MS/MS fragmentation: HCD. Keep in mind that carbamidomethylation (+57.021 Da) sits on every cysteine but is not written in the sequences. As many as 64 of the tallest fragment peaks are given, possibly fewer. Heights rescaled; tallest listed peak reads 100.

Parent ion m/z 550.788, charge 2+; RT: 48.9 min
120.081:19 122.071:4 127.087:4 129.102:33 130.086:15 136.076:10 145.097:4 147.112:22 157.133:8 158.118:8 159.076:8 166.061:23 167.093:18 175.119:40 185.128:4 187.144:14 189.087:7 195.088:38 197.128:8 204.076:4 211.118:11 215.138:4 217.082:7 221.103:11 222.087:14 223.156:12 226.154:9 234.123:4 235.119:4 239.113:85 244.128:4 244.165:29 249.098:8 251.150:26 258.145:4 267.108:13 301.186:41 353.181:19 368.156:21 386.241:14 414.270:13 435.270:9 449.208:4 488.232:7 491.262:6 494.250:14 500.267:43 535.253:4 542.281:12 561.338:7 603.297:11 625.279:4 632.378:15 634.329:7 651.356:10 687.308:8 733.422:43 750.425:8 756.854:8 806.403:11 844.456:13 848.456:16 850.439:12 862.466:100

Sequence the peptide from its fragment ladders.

The uncharged mass of the precursor at m/z 550.788 (2+) is 1099.561 Da.

With water plus a proton (19.018) as the starting point, the y ladder from the C-terminus reads:
y1 147.112: +128.094 = K
y2 244.165: +97.053 = P
y3 301.186: +57.021 = G
y4 414.270: +113.084 = L/I
y5 561.338: +147.068 = F
y6 632.378: +71.040 = A
y7 733.422: +101.044 = T
y8 862.466: +129.044 = E
From the final y ion to the whole peptide (MH+): 238.10 = possibly H + T (order not shown)

For the b series, read from the N-terminus and start from a proton (1.007):
b2 239.113: +238.106 = possibly H + T (order not shown)
b3 368.156: +129.043 = E
b? 687.308: +319.152 = possibly R + Y (order not shown)

The steps fix [238.106]ETAFLGPK, where a mass stands for residues that they leave open. L stands for leucine or isoleucine, which have the same mass.

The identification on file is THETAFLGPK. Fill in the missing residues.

238.106: TH, 238.107 by calculation
Its calculated mass is 1099.566 Da, and the precursor gives 1099.561.

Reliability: 99%
Ions assigned: y1 = 147.11, y2 = 244.17, y3 = 301.19, y4 = 414.27, y5 = 561.34, y6 = 632.38, y7 = 733.42, y8 = 862.47, y9^2 = 500.27, b2 = 239.11, b3 = 368.16, b6 = 687.31, y1-H2O = 129.10, y1-NH3 = 130.09, y2-H2O = 226.15, y8-H2O = 844.46, y9-H2O^2 = 491.26, b2-H2O = 221.10, a2 = 211.12, p-NH3^2 = 542.28, int(HE-H2O) = 249.10, int(HE) = 267.11, imm F = 120.08